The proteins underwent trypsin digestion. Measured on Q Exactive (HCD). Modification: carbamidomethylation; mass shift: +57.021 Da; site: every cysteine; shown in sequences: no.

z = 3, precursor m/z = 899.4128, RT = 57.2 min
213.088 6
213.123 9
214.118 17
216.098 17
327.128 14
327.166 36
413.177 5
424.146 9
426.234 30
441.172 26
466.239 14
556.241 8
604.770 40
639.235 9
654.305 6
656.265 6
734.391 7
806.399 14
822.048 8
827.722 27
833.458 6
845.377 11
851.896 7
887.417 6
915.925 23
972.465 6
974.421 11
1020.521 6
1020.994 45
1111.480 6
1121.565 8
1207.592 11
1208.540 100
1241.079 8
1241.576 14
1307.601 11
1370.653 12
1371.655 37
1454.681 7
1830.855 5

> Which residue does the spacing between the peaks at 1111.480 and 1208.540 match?
Here the gap is 97.060, a match for proline (P) with its residue mass of 97.053.

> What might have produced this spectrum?
TNPDNNPIGATFFVPHEYTDYQR
Conf.: 0.90

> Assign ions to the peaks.
466.239 (y3) | 845.377 (y6) | 974.421 (y7) | 1111.480 (y8) | 556.241 (y8++) | 1208.540 (y9) | 604.770 (y9++) | 1307.601 (y10) | 654.305 (y10++) | 1454.681 (y11) | 851.896 (y13++) | 887.417 (y14++) | 1830.855 (y15) | 915.925 (y15++) | 972.465 (y16++) | 1020.994 (y17++) | 1241.079 (y21++) | 827.722 (y21+++) | 216.098 (b2) | 656.265 (b6) | 639.235 (b6-NH3) | 213.088 (int. PD) | 327.128 (int. NPD) | 441.172 (int. NPDN) | 1241.576 (y21++ iso1)